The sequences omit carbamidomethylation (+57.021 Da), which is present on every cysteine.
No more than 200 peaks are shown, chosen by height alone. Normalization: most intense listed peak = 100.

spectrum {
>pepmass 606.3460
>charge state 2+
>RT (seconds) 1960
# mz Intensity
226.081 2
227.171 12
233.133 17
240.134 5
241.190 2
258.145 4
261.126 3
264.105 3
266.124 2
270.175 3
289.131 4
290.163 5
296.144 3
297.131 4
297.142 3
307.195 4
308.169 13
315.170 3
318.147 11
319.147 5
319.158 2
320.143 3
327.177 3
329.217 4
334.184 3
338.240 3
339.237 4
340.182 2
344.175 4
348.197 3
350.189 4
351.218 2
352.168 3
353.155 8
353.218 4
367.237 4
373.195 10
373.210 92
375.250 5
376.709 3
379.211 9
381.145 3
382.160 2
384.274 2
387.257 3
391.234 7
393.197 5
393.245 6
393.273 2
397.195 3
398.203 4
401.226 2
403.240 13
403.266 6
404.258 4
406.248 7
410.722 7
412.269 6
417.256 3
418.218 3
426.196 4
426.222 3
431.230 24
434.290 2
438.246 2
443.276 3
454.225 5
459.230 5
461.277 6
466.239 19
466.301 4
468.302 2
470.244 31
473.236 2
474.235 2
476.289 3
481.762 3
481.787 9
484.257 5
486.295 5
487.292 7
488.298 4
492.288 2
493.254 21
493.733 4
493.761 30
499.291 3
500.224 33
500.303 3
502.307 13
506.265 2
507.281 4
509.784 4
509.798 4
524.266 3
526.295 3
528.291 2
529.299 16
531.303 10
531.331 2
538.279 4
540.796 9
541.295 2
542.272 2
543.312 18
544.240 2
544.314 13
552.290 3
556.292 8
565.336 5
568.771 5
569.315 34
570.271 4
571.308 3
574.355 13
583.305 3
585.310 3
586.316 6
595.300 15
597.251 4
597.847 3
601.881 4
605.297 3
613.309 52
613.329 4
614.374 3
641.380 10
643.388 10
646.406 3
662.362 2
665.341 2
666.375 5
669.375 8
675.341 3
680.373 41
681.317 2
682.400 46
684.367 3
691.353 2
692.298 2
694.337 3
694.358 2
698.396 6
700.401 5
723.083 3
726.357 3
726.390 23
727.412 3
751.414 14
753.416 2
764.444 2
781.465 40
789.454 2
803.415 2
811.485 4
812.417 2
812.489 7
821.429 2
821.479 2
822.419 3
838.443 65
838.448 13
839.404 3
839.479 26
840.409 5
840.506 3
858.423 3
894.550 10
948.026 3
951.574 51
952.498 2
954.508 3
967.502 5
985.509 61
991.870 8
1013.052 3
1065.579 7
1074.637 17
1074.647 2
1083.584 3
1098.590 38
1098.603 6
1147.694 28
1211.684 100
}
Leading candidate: LLFSAHGLPEK
Assignment confidence: 99%
Mods: none
Theoretical neutral mass: 1210.6710 Da
Precursor error: +5.3 ppm
Intensity explained: 37%
Organism: Caulobacter vibrioides
Peak labels:
* 258.145 = y2-18
* 266.124 = int. AHG
* 353.155 = int. SAHG
* 373.210 = y3
* 379.211 = int. AHGL
* 410.722 = y8-18^2
* 461.277 = b4
* 484.257 = y9-18^2
* 486.295 = y4
* 493.254 = y9^2
* 526.295 = y5-17
* 540.796 = y10-18^2
* 541.295 = y10-18^2 M+1
* 543.312 = y5
* 641.380 = a6
* 662.362 = y6-18
* 669.375 = b6
* 680.373 = y6
* 698.396 = a7
* 726.390 = b7
* 751.414 = y7
* 811.485 = a8
* 821.429 = y8-17
* 821.479 = b8-18
* 838.443 = y8
* 839.479 = b8
* 967.502 = y9-18
* 985.509 = y9
* 1065.579 = b10
* 1098.590 = y10
* 1211.684 = p

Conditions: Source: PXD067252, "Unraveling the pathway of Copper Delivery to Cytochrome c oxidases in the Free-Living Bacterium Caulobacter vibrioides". The sample was obtained from Caulobacter vibrioides NA1000. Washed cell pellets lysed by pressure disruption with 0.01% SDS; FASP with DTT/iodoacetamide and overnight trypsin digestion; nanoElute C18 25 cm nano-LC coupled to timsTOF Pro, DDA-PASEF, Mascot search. The sample: strain: NA1000; material: whole cells. Protease for the digest: trypsin. Mass spectrometer used: timsTOF Pro.